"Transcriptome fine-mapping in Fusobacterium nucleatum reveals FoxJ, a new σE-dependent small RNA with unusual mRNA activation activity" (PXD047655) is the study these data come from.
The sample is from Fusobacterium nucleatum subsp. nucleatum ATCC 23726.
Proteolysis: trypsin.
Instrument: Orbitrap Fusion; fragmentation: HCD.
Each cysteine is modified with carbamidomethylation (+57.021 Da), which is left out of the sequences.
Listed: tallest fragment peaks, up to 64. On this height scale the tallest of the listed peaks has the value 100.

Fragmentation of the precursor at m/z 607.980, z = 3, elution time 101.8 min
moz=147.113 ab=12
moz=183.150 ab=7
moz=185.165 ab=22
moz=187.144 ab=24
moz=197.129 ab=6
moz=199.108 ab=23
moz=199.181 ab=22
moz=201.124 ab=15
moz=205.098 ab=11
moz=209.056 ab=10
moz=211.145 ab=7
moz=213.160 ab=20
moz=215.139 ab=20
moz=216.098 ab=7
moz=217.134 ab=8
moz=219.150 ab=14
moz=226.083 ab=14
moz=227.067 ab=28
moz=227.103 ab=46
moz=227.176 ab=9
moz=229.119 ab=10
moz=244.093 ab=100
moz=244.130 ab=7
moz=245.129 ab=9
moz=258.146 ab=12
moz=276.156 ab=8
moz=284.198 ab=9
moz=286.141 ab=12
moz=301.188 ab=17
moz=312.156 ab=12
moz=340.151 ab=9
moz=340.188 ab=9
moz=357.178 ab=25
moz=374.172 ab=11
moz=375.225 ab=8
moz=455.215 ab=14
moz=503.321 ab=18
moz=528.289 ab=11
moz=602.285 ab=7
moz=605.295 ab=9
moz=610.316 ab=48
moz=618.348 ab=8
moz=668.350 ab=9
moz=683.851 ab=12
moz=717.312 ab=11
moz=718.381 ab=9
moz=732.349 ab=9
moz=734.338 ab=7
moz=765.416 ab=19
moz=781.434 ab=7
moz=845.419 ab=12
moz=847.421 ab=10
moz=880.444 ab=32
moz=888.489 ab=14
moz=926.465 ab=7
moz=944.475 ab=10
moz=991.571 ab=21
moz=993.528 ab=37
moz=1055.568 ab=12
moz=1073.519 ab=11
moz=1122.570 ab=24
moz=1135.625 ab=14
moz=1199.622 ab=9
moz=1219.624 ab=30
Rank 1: DQLVFPEIDFDKVEK
Assignment confidence: confident, 99%
Protein: Large ribosomal subunit protein uL5 (rplE, Q8RIG8) | Species: Fusobacterium nucleatum | Observed mass: 1820.918 Da | Stretches of unproven order: D1-Q2
Fragment annotation: y1 147.113 | y2 276.156 | y3 375.225 | y4 503.321 | y5 618.348 | y6 765.416 | y7 880.444 | y8 993.528 | y9 1122.570 | y10 1219.624 | y10²⁺ 610.316 | y11²⁺ 683.851 | b2 244.093 | b3 357.178 | y2-H2O 258.146 | b2-H2O 226.083 | b2-NH3 227.067 | b3-NH3 340.151 | a2 216.098 | internal LV-CO 185.165 | internal PE-CO 199.108 | internal ID-CO 201.124 | internal LV 213.160 | internal FP-CO 217.134 | internal PE 227.103 | internal ID 229.119 | internal DK 244.130 | internal FP 245.129 | internal PEI 340.188 | internal FPE 374.172 | internal PEID 455.215 | internal PEIDF 602.285 | internal PEIDFD 717.312